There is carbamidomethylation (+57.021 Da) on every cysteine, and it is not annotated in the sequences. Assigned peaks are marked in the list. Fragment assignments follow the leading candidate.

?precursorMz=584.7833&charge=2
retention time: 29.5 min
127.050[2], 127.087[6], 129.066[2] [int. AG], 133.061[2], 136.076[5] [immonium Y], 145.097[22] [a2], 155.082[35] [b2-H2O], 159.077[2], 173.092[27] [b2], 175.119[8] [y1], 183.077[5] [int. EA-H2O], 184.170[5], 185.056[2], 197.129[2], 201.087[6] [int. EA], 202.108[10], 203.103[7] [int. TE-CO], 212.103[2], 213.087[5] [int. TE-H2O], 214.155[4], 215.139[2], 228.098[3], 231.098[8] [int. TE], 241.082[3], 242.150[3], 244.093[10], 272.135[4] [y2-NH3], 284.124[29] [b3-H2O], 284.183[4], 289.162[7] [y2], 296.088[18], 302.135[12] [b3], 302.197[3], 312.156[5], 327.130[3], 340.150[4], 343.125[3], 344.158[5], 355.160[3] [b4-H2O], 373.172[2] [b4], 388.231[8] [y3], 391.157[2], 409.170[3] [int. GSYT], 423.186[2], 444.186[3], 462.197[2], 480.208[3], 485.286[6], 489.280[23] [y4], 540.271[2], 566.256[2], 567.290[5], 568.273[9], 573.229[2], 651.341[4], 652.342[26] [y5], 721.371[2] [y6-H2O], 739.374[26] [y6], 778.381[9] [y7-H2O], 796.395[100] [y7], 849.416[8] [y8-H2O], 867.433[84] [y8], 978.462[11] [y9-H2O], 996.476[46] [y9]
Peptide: ATEAGSYTVNR
Estimated confidence: firm
Modified residues: none
Chemical formula: C48H77N15O19
Calculated mass: 1167.5520 Da
Mass error: +0.0 ppm
Backbone bonds with an ion: 9 of 10
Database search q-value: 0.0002

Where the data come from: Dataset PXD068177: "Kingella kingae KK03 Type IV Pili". Derived from Kingella kingae PYKK081. Experimental condition: strain: KK03; genotype: wild type; material: purified type IV pili; medium: chocolate agar. The digesting enzyme was trypsin. Source instrument: Orbitrap Exploris 480.